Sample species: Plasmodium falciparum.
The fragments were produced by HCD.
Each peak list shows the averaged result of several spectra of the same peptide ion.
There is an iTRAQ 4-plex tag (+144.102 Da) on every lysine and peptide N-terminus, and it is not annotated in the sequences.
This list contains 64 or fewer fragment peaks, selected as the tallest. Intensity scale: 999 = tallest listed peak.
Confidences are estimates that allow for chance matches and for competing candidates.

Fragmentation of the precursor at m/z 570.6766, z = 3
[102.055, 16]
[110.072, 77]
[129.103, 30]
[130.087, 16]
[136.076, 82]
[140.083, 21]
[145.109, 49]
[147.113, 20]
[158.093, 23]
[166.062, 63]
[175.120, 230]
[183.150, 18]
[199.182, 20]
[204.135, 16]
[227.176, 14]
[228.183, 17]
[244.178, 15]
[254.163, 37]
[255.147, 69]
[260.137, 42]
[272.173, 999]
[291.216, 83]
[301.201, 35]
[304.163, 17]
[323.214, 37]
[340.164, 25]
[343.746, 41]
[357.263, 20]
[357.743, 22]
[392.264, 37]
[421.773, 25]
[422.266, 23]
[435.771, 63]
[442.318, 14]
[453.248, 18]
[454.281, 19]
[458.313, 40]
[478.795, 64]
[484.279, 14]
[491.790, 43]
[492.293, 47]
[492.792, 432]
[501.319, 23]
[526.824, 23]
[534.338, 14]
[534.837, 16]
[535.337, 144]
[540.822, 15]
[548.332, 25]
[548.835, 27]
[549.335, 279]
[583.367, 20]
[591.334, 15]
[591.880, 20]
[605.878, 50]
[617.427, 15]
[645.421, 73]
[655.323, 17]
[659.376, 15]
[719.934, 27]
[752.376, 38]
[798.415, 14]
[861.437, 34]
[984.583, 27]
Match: DLKPQNLLIDPR
Match probability: 0.99
Chemical formula: C71[13C]6H132N20[15N]2O21
Monoisotopic mass: 1709.0079 Da
Explained intensity: 65%
Bond coverage: 8 of 11
Identified fragments: y2 = 272.173, b6(2+) = 492.792, b7(2+) = 549.335, y1 = 175.120, b3 = 645.421, y2-NH3 = 255.147, b5(2+) = 435.771, b8(2+) = 605.878, whole tag = 145.109, b1 = 260.137, b3(2+) = 323.214, y2-H2O = 254.163, b6 = 984.583, b10(2+) = 719.934, int PQN = 340.164, y1-NH3 = 158.093, int LL-CO = 199.182, int PQNL = 453.248, b7-NH3(2+) = 540.822, a3 = 617.427, b6-NH3(2+) = 484.279, int LL = 227.176